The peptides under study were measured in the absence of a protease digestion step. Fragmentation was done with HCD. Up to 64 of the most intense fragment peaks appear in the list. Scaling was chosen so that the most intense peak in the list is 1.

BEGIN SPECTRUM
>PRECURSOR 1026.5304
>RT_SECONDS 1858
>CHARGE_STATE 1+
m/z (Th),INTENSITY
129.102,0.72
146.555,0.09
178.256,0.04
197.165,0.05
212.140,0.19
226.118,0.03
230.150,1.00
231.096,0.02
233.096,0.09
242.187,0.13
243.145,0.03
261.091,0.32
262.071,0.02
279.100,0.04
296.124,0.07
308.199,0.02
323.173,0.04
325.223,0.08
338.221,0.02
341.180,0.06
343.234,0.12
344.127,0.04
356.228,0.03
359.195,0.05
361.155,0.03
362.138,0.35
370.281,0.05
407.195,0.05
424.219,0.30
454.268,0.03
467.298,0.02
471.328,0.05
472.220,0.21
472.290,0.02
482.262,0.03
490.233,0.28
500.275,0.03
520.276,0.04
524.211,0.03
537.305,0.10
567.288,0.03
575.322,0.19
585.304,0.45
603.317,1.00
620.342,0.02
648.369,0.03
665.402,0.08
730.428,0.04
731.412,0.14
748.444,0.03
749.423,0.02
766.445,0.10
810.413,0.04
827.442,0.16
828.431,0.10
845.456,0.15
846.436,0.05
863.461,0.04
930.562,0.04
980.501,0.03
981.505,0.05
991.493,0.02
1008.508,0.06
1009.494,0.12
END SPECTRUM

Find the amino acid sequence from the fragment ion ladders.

The precursor ion at m/z 1026.5304 carries charge 1+, so its neutral mass is 1025.523 Da.

y ladder, starting at 19.018 for water plus a proton, read from the C-terminus:
y2 296.124: +277.106 = tentatively N + Y, order unknown
y3 424.219: +128.095 = K
y4 537.305: +113.086 = L/I
y5 665.402: +128.097 = K
y6 766.445: +101.043 = T
How far from the last y ion to MH+? 260.09 = tentatively E + M, order unknown

b ladder from the N-terminus, baseline proton = 1.007:
b2 261.091: +260.084 = tentatively E + M, order unknown
b3 362.138: +101.047 = T
b4 490.233: +128.095 = K
b5 603.317: +113.084 = L/I
b6 731.412: +128.095 = K
b7 845.456: +114.044 = N
Mass difference, last b ion to MH+ minus H2O: 163.06 = Y

So far the sequence reads <260.084>TKLKNY, with masses in place of the unread parts. Any L could be I.

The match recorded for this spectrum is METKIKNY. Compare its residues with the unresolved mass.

ME weighs 260.083, for the gap of 260.084.
The whole peptide comes to 1025.522 Da, against 1025.523 measured.

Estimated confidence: 0.99
Explained peaks: 212.140: int(TK-H2O); 230.150: int(TK); 231.096: int(ET); 233.096: a2; 242.187: int(KI); 243.145: int(KN); 261.091: b2; 296.124: y2; 325.223: int(TKI-H2O); 341.180: int(ETK-H2O); 343.234: int(TKI); 356.228: int(IKN); 359.195: int(ETK); 362.138: b3; 370.281: int(KIK); 424.219: y3; 471.328: int(TKIK); 472.220: b4-H2O; 490.233: b4; 520.276: y4-NH3; 537.305: y4; 575.322: a5; 585.304: b5-H2O; 603.317: b5; 648.369: y5-NH3; 665.402: y5; 731.412: b6; 749.423: y6-NH3; 766.445: y6; 827.442: b7-H2O; 828.431: b7-NH3; 845.456: b7; 1009.494: prec-NH3